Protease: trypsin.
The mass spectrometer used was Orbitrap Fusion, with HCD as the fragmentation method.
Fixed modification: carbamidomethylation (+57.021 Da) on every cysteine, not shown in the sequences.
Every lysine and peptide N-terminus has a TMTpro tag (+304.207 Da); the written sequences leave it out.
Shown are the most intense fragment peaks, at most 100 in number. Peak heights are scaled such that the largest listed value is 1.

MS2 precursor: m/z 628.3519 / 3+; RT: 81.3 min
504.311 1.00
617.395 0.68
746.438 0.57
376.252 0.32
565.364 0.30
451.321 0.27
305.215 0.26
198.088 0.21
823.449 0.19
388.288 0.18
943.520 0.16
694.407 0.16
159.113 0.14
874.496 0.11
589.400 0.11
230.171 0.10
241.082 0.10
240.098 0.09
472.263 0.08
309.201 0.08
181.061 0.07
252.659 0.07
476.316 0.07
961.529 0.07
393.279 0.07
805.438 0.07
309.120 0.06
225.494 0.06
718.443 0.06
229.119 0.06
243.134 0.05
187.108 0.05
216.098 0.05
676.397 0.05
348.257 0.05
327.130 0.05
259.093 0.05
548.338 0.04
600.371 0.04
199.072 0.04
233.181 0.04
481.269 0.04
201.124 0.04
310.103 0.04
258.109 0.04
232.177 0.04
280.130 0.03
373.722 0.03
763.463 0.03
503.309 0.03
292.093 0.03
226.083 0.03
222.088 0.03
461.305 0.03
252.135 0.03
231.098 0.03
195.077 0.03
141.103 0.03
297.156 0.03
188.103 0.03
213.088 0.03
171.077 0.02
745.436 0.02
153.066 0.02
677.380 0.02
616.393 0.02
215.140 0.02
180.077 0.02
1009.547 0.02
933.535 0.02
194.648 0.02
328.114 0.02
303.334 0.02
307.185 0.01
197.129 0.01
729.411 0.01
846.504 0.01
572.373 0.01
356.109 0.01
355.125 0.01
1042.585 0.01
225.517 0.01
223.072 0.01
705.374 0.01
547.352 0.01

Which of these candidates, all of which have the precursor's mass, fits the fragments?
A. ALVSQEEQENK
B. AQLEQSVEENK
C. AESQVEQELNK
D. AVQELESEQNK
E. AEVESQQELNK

Candidate B, AQLEQSVEENK.

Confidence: 99%
Peaks accounted for: 159.113: internal-SV-CO, 187.108: internal-SV, 188.103: internal-QS-CO, 198.088: internal-QS-H2O, 201.124: internal-VE-CO, 215.140: internal-LE-CO, 216.098: internal-QS, 229.119: internal-VE, 231.098: internal-EE-CO, 240.098: internal-EQ-H2O, 241.082: internal-EE-H2O, 243.134: internal-LE, 258.109: internal-EQ, 259.093: internal-EE, 305.215: cleaved tag, 348.257: a(1), 376.252: b(1), 451.321: y(1), 476.316: a(2), 504.311: b(2), 547.352: y(2)-H2O, 548.338: y(2)-NH3, 565.364: y(2), 589.400: a(3), 600.371: b(3)-NH3, 617.395: b(3), 676.397: y(3)-H2O, 677.380: y(3)-NH3, 694.407: y(3), 718.443: a(4), 729.411: b(4)-NH3, 746.438: b(4), 805.438: y(4)-H2O, 823.449: y(4), 846.504: a(5), 874.496: b(5), 933.535: a(6), 943.520: b(6)-H2O, 961.529: b(6), 1009.547: y(6), 1042.585: b(7)-H2O